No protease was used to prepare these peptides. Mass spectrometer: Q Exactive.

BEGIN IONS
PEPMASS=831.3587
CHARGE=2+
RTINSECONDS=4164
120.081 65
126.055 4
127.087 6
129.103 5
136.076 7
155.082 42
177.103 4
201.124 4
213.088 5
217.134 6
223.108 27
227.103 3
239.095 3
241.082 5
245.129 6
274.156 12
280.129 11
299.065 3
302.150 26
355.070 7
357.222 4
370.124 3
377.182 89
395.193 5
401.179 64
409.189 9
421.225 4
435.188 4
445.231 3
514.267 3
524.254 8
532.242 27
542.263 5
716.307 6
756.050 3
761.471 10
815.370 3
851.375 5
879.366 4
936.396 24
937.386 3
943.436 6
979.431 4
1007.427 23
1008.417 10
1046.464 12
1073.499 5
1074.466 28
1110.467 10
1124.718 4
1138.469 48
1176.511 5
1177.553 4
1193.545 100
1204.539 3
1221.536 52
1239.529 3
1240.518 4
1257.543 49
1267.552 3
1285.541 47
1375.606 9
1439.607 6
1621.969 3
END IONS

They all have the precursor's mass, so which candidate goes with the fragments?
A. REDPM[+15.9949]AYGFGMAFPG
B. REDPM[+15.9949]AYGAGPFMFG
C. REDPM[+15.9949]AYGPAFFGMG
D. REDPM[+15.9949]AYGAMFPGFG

Choice D, REDPM[+15.9949]AYGAMFPGFG.

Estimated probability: 0.99
Ion assignments:
| m/z | ion |
|---|---|
| 120.08 | F immonium |
| 127.09 | internal PG-CO |
| 136.08 | Y immonium |
| 155.08 | internal PG |
| 213.09 | internal DP |
| 217.13 | internal FP-CO |
| 223.11 | y(2) |
| 245.13 | internal FP |
| 280.13 | y(3) |
| 302.15 | internal FPG |
| 377.18 | y(4) |
| 401.18 | b(3) |
| 524.25 | y(5) |
| 716.31 | b(6) |
| 815.37 | b(7)-CH4SO |
| 851.38 | a(7) |
| 879.37 | b(7) |
| 936.40 | b(8) |
| 979.43 | a(9) |
| 1007.43 | b(9) |
| 1074.47 | b(10)-CH4SO |
| 1110.47 | a(10) |
| 1138.47 | b(10) |
| 1221.54 | b(11)-CH4SO |
| 1257.54 | a(11) |
| 1285.54 | b(11) |
| 1375.61 | b(13)-CH4SO |
| 1439.61 | b(13) |